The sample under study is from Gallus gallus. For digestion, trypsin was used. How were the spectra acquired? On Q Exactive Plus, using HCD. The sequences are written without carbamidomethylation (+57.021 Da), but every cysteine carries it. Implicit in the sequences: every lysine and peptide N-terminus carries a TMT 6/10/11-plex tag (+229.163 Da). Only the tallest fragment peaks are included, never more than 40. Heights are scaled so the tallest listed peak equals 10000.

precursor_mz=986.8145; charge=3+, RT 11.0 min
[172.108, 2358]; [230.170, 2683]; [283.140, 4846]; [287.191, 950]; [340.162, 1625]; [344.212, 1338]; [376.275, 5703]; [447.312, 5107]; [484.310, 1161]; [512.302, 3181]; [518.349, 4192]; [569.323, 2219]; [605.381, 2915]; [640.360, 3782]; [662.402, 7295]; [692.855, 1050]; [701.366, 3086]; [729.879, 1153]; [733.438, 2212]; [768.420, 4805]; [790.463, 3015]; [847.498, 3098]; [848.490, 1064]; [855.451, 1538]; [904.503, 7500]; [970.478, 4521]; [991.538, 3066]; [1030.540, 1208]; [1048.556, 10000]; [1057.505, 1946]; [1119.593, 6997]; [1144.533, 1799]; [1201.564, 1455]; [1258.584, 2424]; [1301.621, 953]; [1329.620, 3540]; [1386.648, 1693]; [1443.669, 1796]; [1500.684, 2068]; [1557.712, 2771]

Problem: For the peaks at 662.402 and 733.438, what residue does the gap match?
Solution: The residue matching the gap of 71.036 is alanine (A), residue mass 71.037.

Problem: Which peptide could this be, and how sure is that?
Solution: GGPAGAQSN(+0.98)SSGGAGGGGPGQAGSGGGAGSAAK (very strong, 99%)

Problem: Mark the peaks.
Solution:
* 376.28 = y1
* 447.31 = y2
* 518.35 = y3
* 605.38 = y4
* 662.40 = y5
* 733.44 = y6
* 790.46 = y7
* 904.50 = y9
* 991.54 = y10
* 1048.56 = y11
* 1119.59 = y12
* 701.37 = y15 2+
* 729.88 = y16 2+
* 287.19 = b1
* 344.21 = b2
* 512.30 = b4
* 569.32 = b5
* 640.36 = b6
* 768.42 = b7
* 855.45 = b8
* 970.48 = b9
* 1057.51 = b10
* 1144.53 = b11
* 1201.56 = b12
* 1258.58 = b13
* 1329.62 = b14
* 1386.65 = b15
* 1443.67 = b16
* 1500.68 = b17
* 1557.71 = b18
* 1030.54 = y11-H2O
* 692.86 = y15-NH3 2+
* 484.31 = a4
* 1301.62 = a14
* 283.14 = int PGQ
* 340.16 = int GPGQ
* 230.17 = intact tag

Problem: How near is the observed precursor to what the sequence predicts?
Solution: Since the calculated m/z is 986.8149, the error works out to -0.4 ppm.

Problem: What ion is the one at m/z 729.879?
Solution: m/z 729.879 is due to y16 2+, that is, the last 16 residues (GPGQAGSGGGAGSAAK), charge 2+.

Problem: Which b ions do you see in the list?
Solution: b1, b2, b4, b5, b6, b7, b8, b9, b10, b11, b12, b13, b14, b15, b16, b17 and b18.